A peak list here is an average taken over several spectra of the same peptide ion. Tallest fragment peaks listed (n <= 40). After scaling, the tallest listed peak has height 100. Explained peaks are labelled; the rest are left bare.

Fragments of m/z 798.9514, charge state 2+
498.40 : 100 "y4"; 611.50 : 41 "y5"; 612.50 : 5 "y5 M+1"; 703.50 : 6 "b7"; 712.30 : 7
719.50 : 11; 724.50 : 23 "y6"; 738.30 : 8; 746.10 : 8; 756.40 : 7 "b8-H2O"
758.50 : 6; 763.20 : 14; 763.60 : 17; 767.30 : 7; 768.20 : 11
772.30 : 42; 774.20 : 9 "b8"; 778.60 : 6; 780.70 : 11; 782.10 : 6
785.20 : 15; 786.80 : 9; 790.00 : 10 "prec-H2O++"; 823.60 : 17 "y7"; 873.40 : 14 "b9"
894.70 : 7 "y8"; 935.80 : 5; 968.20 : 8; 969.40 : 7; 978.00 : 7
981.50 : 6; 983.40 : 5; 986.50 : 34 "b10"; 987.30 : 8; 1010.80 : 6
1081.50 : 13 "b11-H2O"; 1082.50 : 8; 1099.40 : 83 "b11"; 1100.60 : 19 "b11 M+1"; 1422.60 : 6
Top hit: DNISDASAVLIPLIR, 99%
Mods: none
From protein: Uncharacterized protein C11G11.07 (SPBC11G11.07, Q9USZ2)
Location: 865-879
Species: Schizosaccharomyces pombe

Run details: The sample originates from Schizosaccharomyces pombe. Fragmentation used: CID. Fragments were measured at unit resolution, so match them within 0.5 m/z.